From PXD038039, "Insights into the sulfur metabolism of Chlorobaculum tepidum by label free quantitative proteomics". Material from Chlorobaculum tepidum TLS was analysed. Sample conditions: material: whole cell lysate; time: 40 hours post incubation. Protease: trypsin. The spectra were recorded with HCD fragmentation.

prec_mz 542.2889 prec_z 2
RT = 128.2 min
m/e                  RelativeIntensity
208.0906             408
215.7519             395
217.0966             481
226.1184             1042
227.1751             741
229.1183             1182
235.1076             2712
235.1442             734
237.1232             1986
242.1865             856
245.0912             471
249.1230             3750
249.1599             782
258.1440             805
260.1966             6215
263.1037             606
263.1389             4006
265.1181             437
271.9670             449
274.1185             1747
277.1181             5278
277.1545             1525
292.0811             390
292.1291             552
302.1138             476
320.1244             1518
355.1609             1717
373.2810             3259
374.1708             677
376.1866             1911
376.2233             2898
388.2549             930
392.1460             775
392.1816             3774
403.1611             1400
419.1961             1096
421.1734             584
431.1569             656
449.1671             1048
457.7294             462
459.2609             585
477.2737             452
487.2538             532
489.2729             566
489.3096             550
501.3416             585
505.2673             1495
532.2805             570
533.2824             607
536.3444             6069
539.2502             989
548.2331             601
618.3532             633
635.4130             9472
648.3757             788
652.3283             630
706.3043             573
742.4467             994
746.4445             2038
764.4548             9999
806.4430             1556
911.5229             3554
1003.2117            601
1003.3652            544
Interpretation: GDFEVYILK (very strong)
Modifications: none
Molecular formula: C52H78N10O15
Monoisotopic mass: 1082.5648 Da
Mass error: -1.4 ppm
Share of listed intensity explained: 77%
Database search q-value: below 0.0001
Taxon: Chlorobaculum tepidum
Residues whose order the peaks leave open: G1-D2, L8-K9
Assigned peaks: int IL 227.1751 | int EV 229.1183 | int DF-CO 235.1076 | int VY-CO 235.1442 | y2-H2O 242.1865 | int FE-CO 249.1230 | int YI-CO 249.1599 | y2 260.1966 | int DF 263.1037 | int VY 263.1389 | int FE 277.1181 | int YI 277.1545 | a3 292.1291 | b3-H2O 302.1138 | b3 320.1244 | y3 373.2810 | int EVY-H2O 374.1708 | int FEV 376.1866 | int VYI 376.2233 | int DFE 392.1460 | int EVY 392.1816 | a4 421.1734 | b4-H2O 431.1569 | b4 449.1671 | int VYIL 489.3096 | y8-NH3^2+ 505.2673 | precursor-H2O^2+ 533.2824 | y4 536.3444 | int FEVY 539.2502 | b5 548.2331 | y5 635.4130 | y6-H2O 746.4445 | y6 764.4548 | y7 911.5229